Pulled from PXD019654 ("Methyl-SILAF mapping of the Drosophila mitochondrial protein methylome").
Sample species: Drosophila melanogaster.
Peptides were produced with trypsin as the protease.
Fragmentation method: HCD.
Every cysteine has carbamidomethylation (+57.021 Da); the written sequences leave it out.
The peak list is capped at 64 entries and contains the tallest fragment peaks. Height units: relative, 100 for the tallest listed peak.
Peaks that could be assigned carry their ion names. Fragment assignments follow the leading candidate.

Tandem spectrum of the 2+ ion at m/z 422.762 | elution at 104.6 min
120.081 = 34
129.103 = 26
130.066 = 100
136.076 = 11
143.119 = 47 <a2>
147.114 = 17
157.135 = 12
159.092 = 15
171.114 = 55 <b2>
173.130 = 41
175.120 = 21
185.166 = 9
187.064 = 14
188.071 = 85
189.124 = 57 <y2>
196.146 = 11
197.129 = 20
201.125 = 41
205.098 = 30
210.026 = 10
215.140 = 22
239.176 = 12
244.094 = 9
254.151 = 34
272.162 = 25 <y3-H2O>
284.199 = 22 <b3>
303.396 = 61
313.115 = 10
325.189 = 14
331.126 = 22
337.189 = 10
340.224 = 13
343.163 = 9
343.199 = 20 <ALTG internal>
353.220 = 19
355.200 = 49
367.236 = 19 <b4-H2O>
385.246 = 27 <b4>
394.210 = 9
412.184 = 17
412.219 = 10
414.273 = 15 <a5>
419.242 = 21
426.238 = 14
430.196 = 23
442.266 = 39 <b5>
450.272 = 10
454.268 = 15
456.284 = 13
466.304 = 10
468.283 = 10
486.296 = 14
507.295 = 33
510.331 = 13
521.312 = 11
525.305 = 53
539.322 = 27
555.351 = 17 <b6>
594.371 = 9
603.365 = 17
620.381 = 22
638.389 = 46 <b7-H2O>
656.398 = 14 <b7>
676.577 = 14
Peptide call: VALTGLTVA 98%
PTMs: none
Formula: C38H69N9O12
Theoretical neutral mass: 843.5066 Da
Share of listed intensity explained: 26%
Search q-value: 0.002
Neutral mass: 843.509 Da
Termini: one end was not made by the enzyme
Order not fixed by the main ion series: V1-A2, V8-A9